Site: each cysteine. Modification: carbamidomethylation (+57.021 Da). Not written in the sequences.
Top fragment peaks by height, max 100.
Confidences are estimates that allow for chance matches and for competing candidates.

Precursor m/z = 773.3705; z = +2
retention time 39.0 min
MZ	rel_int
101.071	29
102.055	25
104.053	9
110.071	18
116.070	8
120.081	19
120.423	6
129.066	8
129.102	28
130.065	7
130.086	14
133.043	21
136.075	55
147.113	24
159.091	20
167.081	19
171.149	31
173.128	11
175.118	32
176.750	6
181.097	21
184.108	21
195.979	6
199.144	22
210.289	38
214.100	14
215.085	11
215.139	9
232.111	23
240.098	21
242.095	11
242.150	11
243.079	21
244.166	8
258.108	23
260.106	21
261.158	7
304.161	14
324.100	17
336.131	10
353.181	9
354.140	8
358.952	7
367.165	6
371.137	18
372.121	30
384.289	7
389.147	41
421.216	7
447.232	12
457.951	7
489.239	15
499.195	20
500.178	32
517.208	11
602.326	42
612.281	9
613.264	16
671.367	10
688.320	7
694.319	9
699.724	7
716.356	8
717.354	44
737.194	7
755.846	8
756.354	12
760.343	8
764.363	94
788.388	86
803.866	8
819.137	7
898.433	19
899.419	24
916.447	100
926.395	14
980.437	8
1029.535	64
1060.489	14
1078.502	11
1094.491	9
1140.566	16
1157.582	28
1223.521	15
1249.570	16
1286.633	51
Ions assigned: [(916.45, "y8"), (764.36, "prec-H2O++"), (788.39, "y7"), (1029.54, "y9"), (1286.63, "y11"), (717.35, "y6"), (602.33, "y5"), (389.15, "b3"), (175.12, "y1"), (500.18, "b4-NH3"), (372.12, "b3-NH3"), (101.07, "a1"), (1157.58, "y10"), (102.06, "imm E"), (899.42, "y8-NH3"), (258.11, "EQ internal"), (232.11, "a2"), (260.11, "b2"), (240.10, "EQ-H2O internal"), (243.08, "b2-NH3"), (499.20, "b4-H2O"), (898.43, "y8-H2O"), (371.14, "b3-H2O"), (1140.57, "y10-NH3"), (613.26, "b5-NH3"), (489.24, "y4"), (304.16, "y2"), (926.40, "b8-H2O"), (242.15, "QL internal"), (517.21, "b4"), (242.10, "b2-H2O"), (612.28, "b5-H2O"), (104.05, "imm M")]
Potential peptides:
  QMEQLQADLNAER (0.99)
PTMs: none; Calculated monoisotopic mass: 1544.7253 Da; Error: +0.7 ppm; Share of listed intensity explained: 59%; From protein: Myosin-10-like (LOC116307794, A0A6P8J216); Residues: 1753-1765; Neutral mass: 1544.726 Da

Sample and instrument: Sample source (organism): Actinia fragacea. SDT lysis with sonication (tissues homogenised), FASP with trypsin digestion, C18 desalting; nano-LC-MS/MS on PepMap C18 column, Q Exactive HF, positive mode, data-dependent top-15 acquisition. Conditions of this sample: extract: SDT buffer protein extract, trypsin digest. Digestion was done with trypsin. For these measurements the instrument was Q Exactive HF.